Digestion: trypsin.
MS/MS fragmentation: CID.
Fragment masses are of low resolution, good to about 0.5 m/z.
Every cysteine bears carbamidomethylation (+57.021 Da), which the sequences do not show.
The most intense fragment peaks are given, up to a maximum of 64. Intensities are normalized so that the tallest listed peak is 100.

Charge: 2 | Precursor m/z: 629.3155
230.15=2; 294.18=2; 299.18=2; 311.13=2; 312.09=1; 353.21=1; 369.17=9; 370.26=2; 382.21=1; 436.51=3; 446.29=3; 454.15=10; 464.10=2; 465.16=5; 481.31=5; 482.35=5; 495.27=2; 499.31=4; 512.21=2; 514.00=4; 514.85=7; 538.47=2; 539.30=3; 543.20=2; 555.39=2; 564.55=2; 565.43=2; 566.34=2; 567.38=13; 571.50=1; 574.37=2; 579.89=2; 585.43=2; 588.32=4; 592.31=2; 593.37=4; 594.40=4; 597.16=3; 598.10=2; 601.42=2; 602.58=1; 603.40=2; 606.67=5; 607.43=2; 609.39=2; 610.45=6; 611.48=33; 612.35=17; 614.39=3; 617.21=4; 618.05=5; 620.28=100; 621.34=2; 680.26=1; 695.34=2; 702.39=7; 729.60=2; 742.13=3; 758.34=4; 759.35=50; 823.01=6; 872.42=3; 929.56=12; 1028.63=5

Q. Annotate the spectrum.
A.
299.18: y2 +NR[+10.0083]
446.29: y3 +M[+15.9949]
702.39: y6 +AGQ
759.35: y7 +G
872.42: y8 +I
929.56: y9 +G
1028.63: y10 +V
514.85: y10²⁺
565.43: y11²⁺ +T
499.31: b5
614.39: y5-NH3
369.17: b4-NH3
481.31: b5-H2O
482.35: b5-NH3
539.30: b6-NH3
609.39: b7-H2O
610.45: b7-NH3
620.28: precursor-H2O²⁺
370.26: b4-NH3+i

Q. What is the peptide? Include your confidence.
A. {"QTVGIGAGQM[+15.9949]NR[+10.0083]": 0.99}